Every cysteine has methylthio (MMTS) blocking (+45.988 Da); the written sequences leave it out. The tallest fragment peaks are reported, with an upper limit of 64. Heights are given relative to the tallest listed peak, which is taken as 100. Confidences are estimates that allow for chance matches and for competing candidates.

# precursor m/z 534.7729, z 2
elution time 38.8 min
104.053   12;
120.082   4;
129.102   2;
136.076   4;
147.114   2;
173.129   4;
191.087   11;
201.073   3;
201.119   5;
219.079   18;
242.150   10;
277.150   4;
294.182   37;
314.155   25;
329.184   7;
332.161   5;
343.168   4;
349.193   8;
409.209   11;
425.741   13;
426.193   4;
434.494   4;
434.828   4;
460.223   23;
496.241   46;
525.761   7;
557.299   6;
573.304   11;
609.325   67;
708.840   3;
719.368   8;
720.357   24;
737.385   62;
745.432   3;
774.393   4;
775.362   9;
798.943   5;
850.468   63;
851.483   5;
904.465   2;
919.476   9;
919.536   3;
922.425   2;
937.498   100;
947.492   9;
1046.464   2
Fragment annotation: 147.114 [y1 +K], 294.182 [y2 +F], 409.209 [y3 +D], 496.241 [y4 +S], 609.325 [y5 +L], 737.385 [y6 +Q], 850.468 [y7 +L], 425.741 [y7²⁺], 937.498 [y8 +S], 219.079 [b2 +MS], 332.161 [b3 +L], 460.223 [b4 +Q], 573.304 [b5 +L], 775.362 [b7 +SD], 922.425 [b8 +F], 129.102 [y1-H2O], 277.150 [y2-NH3], 719.368 [y6-H2O], 720.357 [y6-NH3], 919.476 [y8-H2O], 201.073 [b2-H2O], 314.155 [b3-H2O], 191.087 [a2], 525.761 [precursor-H2O²⁺], 242.150 [LQ internal], 329.184 [SLQ internal], 104.053 [Imm-M], 120.082 [Imm-F], 851.483 [y7 M+1]
Proposed peptide: MSLQLSDFK - 0.99
Modified residues: none | Molecular formula: C47H77N11O15S | Monoisotopic mass: 1067.5321 Da | Precursor mass error: -0.8 ppm | Share of listed intensity explained: 89% | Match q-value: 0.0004 | Protein: Leucine-rich repeat protein (LRRP) (Tb06.28F21.280, Q581E9) | Position in protein: 369-377 | Neutral mass: 1067.531 Da

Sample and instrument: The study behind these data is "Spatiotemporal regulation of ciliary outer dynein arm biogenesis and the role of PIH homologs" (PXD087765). Sample organism: Trypanosoma brucei. Recorded for this sample: genotype: PIH1D1 RNAi knockdown. Enzyme used for proteolysis: trypsin. Instrument of acquisition: TripleTOF 5600.